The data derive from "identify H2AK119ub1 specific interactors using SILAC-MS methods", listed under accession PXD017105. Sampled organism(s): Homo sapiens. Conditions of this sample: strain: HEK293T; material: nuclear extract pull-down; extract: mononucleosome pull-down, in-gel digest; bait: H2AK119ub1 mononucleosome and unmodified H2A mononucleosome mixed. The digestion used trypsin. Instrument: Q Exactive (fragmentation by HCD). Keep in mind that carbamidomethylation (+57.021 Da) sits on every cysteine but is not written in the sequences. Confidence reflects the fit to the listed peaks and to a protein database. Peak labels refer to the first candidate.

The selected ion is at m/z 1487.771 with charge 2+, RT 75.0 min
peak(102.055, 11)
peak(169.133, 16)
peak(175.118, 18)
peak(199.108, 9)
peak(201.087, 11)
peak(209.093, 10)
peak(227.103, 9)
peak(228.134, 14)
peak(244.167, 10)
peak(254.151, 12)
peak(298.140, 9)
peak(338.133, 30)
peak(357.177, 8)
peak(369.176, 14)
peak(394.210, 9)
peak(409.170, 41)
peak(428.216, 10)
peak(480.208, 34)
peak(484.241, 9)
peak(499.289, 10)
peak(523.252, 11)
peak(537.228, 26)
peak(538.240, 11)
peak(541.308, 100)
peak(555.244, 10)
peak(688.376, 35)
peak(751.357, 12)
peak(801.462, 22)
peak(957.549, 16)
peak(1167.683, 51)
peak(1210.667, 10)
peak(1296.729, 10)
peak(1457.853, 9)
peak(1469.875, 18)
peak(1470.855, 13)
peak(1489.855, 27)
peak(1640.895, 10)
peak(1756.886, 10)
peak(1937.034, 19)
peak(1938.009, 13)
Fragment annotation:
- 541.308: y5
- 1167.683: y11
- 409.170: b4-H2O
- 688.376: y6
- 480.208: b5-H2O
- 338.133: b3-H2O
- 537.228: b6-H2O
- 801.462: y7
- 957.549: y9
- 369.176: int PEAA
- 751.357: b8
- 254.151: int GPV
- 523.252: int PEAAGP
- 201.087: int EA
- 102.055: a1
- 1296.729: y12
- 209.093: b2-H2O
- 1210.667: y23(2+)
- 555.244: b6
- 298.140: int PEA
- 199.108: a2
- 484.241: int PVGTE
- 227.103: b2
Best hit: EPEAAGPVGTEPTVETLEPLGVLFPSTTK(+8) (90%)
Theoretical neutral mass: 2973.5314 Da
Intensity explained: 69%
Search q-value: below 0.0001
Protein: DNA-directed RNA polymerase I subunit RPA34 (POLR1G, O15446)
Organism: Homo sapiens